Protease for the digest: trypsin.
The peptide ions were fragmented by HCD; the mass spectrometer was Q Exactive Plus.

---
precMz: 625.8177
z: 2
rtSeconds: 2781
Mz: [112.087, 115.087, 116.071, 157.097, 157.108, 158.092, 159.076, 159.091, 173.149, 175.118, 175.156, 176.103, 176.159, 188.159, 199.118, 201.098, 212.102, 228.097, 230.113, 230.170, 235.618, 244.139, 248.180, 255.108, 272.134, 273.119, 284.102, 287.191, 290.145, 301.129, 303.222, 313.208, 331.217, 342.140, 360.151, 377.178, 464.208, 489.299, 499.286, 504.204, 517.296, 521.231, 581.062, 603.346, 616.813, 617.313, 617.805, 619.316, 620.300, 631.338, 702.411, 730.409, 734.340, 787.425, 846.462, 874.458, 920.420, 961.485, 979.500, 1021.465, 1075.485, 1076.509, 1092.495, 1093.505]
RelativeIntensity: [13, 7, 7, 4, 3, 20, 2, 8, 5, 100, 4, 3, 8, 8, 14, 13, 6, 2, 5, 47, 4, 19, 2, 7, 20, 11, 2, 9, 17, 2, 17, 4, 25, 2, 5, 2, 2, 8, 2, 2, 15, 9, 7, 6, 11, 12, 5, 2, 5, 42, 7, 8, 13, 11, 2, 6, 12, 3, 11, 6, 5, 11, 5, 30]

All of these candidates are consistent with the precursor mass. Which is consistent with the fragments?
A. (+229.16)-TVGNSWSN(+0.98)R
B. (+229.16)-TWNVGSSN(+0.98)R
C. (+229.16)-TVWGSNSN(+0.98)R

Choice B ((+229.16)-TWNVGSSN(+0.98)R). Per candidate, the matched b and y ions number 8 for A, 16 for B and 8 for C.

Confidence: 0.99
Peak assignments: 112.09 [R-NH3 immonium]; 157.10 [int(VG)]; 157.11 [y1-H2O+]; 158.09 [y1-NH3+]; 159.09 [W immonium]; 175.12 [y1+]; 230.17 [whole tag]; 272.13 [y2-H2O+]; 273.12 [y2-NH3+]; 290.15 [y2+]; 301.13 [int(WN)]; 303.22 [a1+]; 331.22 [b1+]; 360.15 [y3-NH3+]; 377.18 [y3+]; 464.21 [y4+]; 489.30 [a2+]; 499.29 [b2-H2O+]; 504.20 [y5-NH3+]; 517.30 [b2+]; 521.23 [y5+]; 603.35 [a3+]; 616.81 [precursor-H2O++]; 617.31 [precursor-H2O++ M+1]; 620.30 [y6+]; 631.34 [b3+]; 702.41 [a4+]; 730.41 [b4+]; 734.34 [y7+]; 787.43 [b5+]; 846.46 [a6+]; 874.46 [b6+]; 920.42 [y8+]; 961.49 [b7+]; 1076.51 [b8+]